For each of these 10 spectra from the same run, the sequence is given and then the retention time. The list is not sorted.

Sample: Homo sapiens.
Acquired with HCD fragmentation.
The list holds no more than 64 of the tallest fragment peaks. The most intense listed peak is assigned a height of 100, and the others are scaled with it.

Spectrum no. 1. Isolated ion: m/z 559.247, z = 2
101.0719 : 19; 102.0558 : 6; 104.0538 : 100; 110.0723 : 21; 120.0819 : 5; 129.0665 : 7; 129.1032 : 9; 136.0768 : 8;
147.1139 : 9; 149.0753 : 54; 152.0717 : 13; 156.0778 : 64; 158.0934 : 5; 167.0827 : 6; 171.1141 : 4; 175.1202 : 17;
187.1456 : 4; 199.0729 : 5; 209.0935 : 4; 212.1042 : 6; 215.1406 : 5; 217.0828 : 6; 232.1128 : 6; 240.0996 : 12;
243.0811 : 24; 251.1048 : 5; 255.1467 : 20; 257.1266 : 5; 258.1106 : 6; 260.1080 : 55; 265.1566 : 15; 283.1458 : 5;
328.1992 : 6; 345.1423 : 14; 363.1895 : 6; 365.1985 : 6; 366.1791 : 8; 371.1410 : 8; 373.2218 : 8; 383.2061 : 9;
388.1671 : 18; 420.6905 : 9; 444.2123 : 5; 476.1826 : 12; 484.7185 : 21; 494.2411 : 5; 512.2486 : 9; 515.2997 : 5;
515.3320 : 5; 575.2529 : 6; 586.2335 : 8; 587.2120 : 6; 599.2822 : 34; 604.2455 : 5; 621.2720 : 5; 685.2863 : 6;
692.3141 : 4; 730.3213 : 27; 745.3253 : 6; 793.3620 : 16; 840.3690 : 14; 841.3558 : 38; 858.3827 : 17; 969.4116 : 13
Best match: MQQMSEQVH
Confidence: confident
Marked peaks: 104.0538 immonium M; 156.0778 y1; 260.1080 b2; 841.3558 y7-NH3; 599.2822 y5; 730.3213 y6; 243.0811 b2-NH3; 484.7185 y8-H2O++; 110.0723 immonium H; 255.1467 y2; 101.0719 immonium Q; 388.1671 b3; 858.3827 y7; 345.1423 internal SEQ; 840.3690 y7-H2O; 969.4116 y8-NH3; 476.1826 internal QMSE; 240.0996 internal EQ-H2O; 512.2486 y4; 420.6905 y7-H2O++; 383.2061 y3; 371.1410 b3-NH3; 366.1791 y3-NH3; 258.1106 internal EQ; 365.1985 y3-H2O; 217.0828 internal SE; 102.0558 immonium E; 232.1128 a2; 257.1266 internal QQ; 444.2123 internal SEQV; 199.0729 internal SE-H2O; 494.2411 y4-H2O
Retention time: 36.6 min

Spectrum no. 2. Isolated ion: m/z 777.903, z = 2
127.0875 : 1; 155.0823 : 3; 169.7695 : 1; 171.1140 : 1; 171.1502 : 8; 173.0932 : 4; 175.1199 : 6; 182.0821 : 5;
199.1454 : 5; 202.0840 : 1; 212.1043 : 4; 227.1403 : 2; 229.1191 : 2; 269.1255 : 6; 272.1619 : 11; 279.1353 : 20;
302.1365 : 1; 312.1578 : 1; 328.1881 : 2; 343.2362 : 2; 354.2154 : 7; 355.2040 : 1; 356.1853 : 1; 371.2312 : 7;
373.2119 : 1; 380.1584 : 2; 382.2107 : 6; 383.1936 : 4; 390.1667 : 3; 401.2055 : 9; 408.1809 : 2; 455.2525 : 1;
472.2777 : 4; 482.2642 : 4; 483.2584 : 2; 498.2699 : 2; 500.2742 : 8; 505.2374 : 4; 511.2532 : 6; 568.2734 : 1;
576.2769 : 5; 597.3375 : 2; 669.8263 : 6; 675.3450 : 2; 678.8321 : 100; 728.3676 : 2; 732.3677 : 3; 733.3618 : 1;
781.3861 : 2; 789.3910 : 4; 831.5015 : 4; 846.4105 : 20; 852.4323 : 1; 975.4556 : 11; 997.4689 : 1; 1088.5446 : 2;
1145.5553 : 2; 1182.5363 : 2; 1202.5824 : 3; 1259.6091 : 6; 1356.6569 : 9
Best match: VVPGGGLEGGGVASQDR
Confidence: confident
Marked peaks: 678.8321 y15++; 846.4105 y9; 975.4556 y10; 1356.6569 y15; 171.1502 a2; 175.1199 y1; 511.2532 internal PGGGLE; 382.2107 internal PGGGL; 1259.6091 y14; 669.8263 y15-H2O++; 269.1255 internal PGGG; 199.1454 b2; 576.2769 y5; 789.3910 y8; 505.2374 y4; 212.1043 internal PGG; 732.3677 y7; 155.0823 internal PG; 1202.5824 y13; 1145.5553 y12; 1088.5446 y11; 728.3676 y16++; 675.3450 y6; 171.1140 internal GL; 127.0875 internal PG-CO
Retention time: 72.1 min

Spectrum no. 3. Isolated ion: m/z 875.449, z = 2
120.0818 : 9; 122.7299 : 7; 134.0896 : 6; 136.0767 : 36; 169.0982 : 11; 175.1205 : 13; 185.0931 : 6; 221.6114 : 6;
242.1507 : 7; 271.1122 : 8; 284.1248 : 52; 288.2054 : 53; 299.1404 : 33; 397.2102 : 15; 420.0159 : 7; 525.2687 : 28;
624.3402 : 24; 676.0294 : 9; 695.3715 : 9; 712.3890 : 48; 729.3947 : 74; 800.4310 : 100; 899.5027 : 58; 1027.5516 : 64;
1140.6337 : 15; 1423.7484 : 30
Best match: YYPADLQVAPTQDLR
Confidence: confident
Marked peaks: 800.4310 y7; 729.3947 y6; 1027.5516 y9; 899.5027 y8; 288.2054 y2; 284.1248 internal PAD; 712.3890 y13++; 136.0767 immonium Y; 299.1404 a2; 525.2687 internal PADLQ; 624.3402 internal PADLQV; 397.2102 internal PADL; 1140.6337 y10; 175.1205 y1; 169.0982 internal PA; 242.1507 internal LQ
Retention time: 136.4 min

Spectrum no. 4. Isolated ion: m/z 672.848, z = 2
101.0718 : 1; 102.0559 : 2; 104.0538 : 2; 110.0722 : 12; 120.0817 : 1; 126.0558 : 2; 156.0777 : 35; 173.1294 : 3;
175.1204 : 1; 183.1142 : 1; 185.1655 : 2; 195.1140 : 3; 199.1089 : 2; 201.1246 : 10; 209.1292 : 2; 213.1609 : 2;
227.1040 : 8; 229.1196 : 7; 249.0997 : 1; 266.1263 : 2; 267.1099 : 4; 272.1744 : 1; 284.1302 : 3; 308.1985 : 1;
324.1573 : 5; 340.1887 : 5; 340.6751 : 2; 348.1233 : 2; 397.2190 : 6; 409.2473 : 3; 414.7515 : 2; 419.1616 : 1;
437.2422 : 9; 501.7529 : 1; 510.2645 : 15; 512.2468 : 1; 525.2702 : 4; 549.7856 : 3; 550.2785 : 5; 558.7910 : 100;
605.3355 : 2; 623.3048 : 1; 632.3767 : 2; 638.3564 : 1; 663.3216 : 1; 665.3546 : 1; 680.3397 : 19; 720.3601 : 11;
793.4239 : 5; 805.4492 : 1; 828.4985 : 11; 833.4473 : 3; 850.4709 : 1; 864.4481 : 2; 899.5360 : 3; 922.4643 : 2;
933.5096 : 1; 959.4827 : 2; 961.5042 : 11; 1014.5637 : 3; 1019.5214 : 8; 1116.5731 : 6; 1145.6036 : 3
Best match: VEPPELPADLQH
Confidence: confident
Marked peaks: 558.7910 y10++; 156.0777 y1; 680.3397 y6; 510.2645 y9++; 110.0722 immonium H; 201.1246 a2; 437.2422 internal PPEL; 1019.5214 y9; 227.1040 internal EP; 229.1196 b2; 397.2190 y3; 1116.5731 y10; 340.1887 internal PEL; 324.1573 internal EPP; 793.4239 y7; 550.2785 y10-NH3++; 525.2702 internal PADLQ; 267.1099 y2-NH3; 549.7856 y10-H2O++; 833.4473 b8; 195.1140 internal PP; 199.1089 internal EP-CO; 922.4643 y8; 102.0559 immonium E; 266.1263 y2-H2O; 340.6751 y6++; 605.3355 internal PPELPA; 101.0718 immonium Q; 501.7529 y9-NH3++; 623.3048 internal PELPAD; 805.4492 a8; 512.2468 y4; 665.3546 b6
Probable second peptide in the scan: VTMDAPVSSVALR/2 at m/z 673.37, with 175.1204 y1; 632.3767 y6; 828.4985 y8; 899.5360 y9; 1014.5637 y10; 1145.6036 y11
Retention time: 116.2 min

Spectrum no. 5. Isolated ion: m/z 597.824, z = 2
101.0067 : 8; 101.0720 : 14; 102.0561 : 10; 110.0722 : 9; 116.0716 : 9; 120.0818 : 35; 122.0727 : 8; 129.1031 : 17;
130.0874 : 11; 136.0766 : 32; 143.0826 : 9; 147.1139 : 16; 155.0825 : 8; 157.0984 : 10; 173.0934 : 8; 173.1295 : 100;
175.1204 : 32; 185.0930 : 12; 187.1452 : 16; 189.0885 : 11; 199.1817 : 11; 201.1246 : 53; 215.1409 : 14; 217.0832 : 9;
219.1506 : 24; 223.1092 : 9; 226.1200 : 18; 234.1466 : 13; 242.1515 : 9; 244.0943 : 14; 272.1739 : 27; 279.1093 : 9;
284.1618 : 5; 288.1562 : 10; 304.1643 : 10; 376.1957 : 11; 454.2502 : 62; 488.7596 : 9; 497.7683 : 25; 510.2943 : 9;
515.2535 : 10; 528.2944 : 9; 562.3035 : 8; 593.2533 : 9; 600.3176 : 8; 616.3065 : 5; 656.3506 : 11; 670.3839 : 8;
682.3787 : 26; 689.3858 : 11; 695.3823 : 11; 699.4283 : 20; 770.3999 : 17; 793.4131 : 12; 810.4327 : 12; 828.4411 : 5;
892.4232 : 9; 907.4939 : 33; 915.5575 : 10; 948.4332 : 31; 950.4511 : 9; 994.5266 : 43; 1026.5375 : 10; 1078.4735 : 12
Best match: SISPQATYLSK
Confidence: confident
Marked peaks: 173.1295 a2; 454.2502 y8++; 201.1246 b2; 994.5266 y9; 907.4939 y8; 136.0766 immonium Y; 682.3787 y6; 497.7683 y9++; 226.1200 internal PQ; 129.1031 y1-H2O; 147.1139 y1; 101.0720 immonium Q; 234.1466 y2; 185.0930 internal SP; 810.4327 y7; 793.4131 y7-NH3; 130.0874 y1-NH3; 157.0984 internal SP-CO; 288.1562 b3; 488.7596 y9-H2O++; 510.2943 y4; 155.0825 internal AT-H2O; 173.0934 internal AT
Retention time: 75.8 min

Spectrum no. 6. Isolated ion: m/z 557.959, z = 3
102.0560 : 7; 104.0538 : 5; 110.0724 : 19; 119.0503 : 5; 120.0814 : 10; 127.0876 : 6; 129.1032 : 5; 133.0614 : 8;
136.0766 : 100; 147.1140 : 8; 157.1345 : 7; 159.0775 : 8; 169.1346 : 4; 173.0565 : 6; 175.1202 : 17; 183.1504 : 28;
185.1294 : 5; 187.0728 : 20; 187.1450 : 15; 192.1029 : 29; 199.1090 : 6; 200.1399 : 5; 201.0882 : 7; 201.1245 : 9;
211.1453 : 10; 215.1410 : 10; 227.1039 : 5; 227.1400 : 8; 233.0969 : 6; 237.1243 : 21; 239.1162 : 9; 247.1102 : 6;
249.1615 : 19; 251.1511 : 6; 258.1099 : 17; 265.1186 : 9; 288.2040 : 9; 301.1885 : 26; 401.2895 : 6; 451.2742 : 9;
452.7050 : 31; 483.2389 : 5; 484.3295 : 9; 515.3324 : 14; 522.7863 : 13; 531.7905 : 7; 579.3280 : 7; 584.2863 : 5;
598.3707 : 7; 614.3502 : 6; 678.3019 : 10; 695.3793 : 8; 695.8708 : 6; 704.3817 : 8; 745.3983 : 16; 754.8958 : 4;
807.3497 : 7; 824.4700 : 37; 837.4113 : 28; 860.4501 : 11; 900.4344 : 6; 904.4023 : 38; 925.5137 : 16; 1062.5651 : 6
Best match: YTTMIHTPENPVIR
Confidence: confident
Marked peaks: 136.0766 immonium Y; 824.4700 y7; 237.1243 a2; 110.0724 immonium H; 175.1202 y1; 925.5137 y8; 522.7863 y9-H2O++; 484.3295 y4; 288.2040 y2; 265.1186 b2; 695.3793 y12-H2O++; 704.3817 y12++; 531.7905 y9++; 102.0560 immonium E; 579.3280 y10-H2O++; 598.3707 y5; 1062.5651 y9; 247.1102 b2-H2O; 695.8708 y12-NH3++; 104.0538 immonium M; 483.2389 internal TMIH; 754.8958 y13++
Retention time: 112.1 min

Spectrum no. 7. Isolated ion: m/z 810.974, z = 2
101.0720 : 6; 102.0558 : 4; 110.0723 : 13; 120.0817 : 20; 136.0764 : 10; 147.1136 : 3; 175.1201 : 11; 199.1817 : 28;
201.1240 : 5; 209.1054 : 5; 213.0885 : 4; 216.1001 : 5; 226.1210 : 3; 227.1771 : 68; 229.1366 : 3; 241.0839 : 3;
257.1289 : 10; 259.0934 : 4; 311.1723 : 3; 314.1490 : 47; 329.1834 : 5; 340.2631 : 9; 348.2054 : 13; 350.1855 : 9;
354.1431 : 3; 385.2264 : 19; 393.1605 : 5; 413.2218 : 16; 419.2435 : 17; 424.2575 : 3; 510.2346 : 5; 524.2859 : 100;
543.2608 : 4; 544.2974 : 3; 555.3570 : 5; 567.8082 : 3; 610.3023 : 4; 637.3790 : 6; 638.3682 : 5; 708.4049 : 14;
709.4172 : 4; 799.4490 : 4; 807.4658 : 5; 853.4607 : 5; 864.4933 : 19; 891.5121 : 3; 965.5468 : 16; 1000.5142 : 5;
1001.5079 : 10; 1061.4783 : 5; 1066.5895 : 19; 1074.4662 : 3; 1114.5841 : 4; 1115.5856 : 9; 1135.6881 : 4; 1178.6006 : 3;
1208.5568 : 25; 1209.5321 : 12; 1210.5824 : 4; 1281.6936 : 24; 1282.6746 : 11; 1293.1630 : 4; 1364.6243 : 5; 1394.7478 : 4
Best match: ILLSQTTGVAIPLHAS
Confidence: confident
Marked peaks: 524.2859 y5; 227.1771 b2; 314.1490 y3; 199.1817 a2; 1281.6936 y13; 1066.5895 y11; 864.4933 y9; 419.2435 internal PLHA; 965.5468 y10; 708.4049 y7; 348.2054 internal PLH; 110.0723 immonium H; 340.2631 b3; 637.3790 y6; 101.0720 immonium Q; 201.1240 internal LS; 807.4658 y8; 329.1834 internal LSQ; 209.1054 internal HA; 216.1001 internal SQ; 555.3570 b5; 1394.7478 y14; 311.1723 internal LSQ-H2O
Retention time: 164.5 min

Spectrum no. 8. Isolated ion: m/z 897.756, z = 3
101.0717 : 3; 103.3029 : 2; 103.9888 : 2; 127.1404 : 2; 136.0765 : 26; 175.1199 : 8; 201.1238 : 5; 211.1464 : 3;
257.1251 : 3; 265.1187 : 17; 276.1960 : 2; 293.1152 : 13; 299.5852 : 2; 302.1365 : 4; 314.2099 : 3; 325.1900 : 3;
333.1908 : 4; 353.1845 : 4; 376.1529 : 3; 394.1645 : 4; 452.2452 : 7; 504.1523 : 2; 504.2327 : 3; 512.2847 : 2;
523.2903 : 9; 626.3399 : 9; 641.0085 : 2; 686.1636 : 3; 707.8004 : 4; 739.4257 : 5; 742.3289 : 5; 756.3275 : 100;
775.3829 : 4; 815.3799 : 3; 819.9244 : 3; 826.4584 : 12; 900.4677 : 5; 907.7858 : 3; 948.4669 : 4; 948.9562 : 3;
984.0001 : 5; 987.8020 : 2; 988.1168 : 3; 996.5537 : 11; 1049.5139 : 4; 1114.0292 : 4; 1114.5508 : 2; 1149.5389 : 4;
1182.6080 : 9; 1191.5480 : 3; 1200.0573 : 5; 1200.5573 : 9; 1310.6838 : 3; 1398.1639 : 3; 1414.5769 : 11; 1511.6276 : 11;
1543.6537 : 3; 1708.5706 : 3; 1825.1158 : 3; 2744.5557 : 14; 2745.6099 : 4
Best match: YETAEMAEEAQQQADGLSLGGSHLR
Confidence: confident
Marked peaks: 136.0765 immonium Y; 265.1187 a2; 293.1152 b2; 826.4584 y8; 996.5537 y10; 626.3399 y6; 1182.6080 y12; 1200.5573 y23++ M+1; 175.1199 y1; 739.4257 y7; 984.0001 y19++; 1200.0573 y23++; 1049.5139 y20++; 302.1365 internal ETA; 948.4669 y18++; 1114.0292 y21++; 775.3829 y15-NH3++; 394.1645 b3; 1149.5389 y22++; 376.1529 b3-H2O; 314.2099 internal LSL; 101.0717 immonium Q; 1191.5480 y23-NH3++; 1310.6838 y13; 512.2847 y4
Retention time: 147.4 min

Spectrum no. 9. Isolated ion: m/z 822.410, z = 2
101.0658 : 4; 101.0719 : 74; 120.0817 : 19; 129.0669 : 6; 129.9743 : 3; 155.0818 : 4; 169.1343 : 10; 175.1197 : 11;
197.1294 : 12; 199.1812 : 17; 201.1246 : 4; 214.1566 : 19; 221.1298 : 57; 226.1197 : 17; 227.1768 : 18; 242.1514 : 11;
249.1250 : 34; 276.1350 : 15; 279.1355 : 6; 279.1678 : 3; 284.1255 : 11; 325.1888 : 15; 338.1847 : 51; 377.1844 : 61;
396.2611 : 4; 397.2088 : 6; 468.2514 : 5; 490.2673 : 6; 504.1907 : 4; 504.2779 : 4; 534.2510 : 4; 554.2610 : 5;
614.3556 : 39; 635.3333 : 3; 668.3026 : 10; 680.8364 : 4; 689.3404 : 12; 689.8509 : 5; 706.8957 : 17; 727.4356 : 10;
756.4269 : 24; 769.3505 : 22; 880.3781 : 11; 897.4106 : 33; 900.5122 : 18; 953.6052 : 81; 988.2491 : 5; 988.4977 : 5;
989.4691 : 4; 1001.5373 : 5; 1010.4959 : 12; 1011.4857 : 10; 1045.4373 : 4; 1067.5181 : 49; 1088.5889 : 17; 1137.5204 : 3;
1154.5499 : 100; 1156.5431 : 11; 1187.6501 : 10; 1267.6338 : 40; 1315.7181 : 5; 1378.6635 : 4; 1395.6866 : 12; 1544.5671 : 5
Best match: TFQISGLQTNTDYR
Confidence: confident
Marked peaks: 1154.5499 y10; 101.0719 immonium Q; 377.1844 b3; 221.1298 a2; 338.1847 y2; 1067.5181 y9; 1267.6338 y11; 249.1250 b2; 897.4106 y7; 769.3505 y6; 120.0817 immonium F; 214.1566 internal QI-CO; 276.1350 internal FQ; 1395.6866 y12; 1010.4959 y8; 689.3404 y12-H2O++; 242.1514 internal QI; 175.1197 y1; 880.3781 y7-NH3; 668.3026 y5; 490.2673 b4; 554.2610 y4; 1378.6635 y12-NH3; 201.1246 internal IS; 1137.5204 y10-NH3
Retention time: 124.7 min

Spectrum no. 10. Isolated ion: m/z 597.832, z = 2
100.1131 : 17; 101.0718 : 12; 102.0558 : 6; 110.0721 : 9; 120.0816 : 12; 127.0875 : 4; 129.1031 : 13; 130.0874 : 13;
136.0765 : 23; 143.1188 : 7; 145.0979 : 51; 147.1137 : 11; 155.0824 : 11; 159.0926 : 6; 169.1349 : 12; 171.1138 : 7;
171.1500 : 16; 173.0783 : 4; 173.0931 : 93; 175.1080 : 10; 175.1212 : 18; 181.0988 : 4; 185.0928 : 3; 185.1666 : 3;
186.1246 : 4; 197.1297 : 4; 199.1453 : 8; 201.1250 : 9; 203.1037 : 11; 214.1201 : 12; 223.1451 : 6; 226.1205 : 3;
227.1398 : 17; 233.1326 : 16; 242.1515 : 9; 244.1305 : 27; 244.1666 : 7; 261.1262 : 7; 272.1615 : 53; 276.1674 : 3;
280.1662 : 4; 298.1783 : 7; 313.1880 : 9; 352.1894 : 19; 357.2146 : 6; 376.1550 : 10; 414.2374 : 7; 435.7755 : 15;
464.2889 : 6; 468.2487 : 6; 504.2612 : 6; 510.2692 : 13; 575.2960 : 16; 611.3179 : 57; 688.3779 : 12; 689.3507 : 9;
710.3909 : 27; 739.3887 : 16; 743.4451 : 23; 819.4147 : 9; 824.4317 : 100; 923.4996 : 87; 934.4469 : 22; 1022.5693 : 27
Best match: TAVVNVTYATR
Confidence: confident
Marked peaks: 824.4317 y7; 173.0931 b2; 923.4996 y8; 611.3179 y5; 272.1615 b3; 145.0979 a2; 1022.5693 y9; 710.3909 y6; 136.0765 immonium Y; 175.1212 y1; 171.1500 internal VV-CO; 510.2692 y4; 214.1201 internal VN; 155.0824 b2-H2O; 313.1880 internal VVN; 201.1250 internal VT; 199.1453 internal VV; 414.2374 internal VNVT; 244.1666 a3; 143.1188 internal AV-CO; 171.1138 internal AV; 468.2487 b5-NH3; 186.1246 internal VN-CO; 276.1674 y2
Retention time: 77.3 min